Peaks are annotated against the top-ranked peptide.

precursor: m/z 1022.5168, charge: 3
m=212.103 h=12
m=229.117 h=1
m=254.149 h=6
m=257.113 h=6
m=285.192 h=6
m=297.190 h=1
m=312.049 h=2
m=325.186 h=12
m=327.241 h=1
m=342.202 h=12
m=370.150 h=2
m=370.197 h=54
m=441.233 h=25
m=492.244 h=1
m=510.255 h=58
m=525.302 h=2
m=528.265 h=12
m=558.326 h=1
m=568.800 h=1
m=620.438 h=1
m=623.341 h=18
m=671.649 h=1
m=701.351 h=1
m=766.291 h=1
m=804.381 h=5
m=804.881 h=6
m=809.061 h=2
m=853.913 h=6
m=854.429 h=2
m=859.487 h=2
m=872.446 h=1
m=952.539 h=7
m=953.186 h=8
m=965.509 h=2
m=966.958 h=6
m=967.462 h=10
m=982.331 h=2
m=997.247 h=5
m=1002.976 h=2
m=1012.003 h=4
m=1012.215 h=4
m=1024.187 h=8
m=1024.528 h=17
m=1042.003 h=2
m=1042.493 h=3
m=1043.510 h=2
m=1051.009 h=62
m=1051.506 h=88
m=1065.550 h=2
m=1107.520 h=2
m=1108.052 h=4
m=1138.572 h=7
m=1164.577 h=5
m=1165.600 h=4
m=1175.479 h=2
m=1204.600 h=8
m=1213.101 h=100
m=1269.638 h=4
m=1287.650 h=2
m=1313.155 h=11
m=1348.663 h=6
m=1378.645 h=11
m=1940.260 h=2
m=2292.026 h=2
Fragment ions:
1138.572 y9
804.381 y14++
853.913 y15++
966.958 y17++
1051.009 y19++
1164.577 y21++
1213.101 y22++
1269.638 y23++
1313.155 y24++
1348.663 y25++
257.113 b2
370.197 b3
441.233 b4
528.265 b5
1042.003 y19-H2O++
1042.493 y19-NH3++
510.255 b5-H2O
623.341 b6-H2O
229.117 a2
342.202 a3
212.103 int(PN)
325.186 int(LPN)
804.881 y14++ M+1
967.462 y17++ M+1
1051.506 y19++ M+1
Sequence: [Formyl]-DLLASLPNIPAPEVPAGEDEHGNLEQRR [0.40]
Precursor neutral mass: 3064.529 Da

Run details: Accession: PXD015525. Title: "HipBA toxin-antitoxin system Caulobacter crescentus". The sample was obtained from Caulobacter vibrioides NA1000. The sample: strain: NA1000; material: cells; genotype: wild type; time: exponential phase; medium: PYE; extract: SCX fraction, IMAC phosphopeptide enrichment. Protease: trypsin. The fragmentation method was HCD, and the measurements were made on Q Exactive.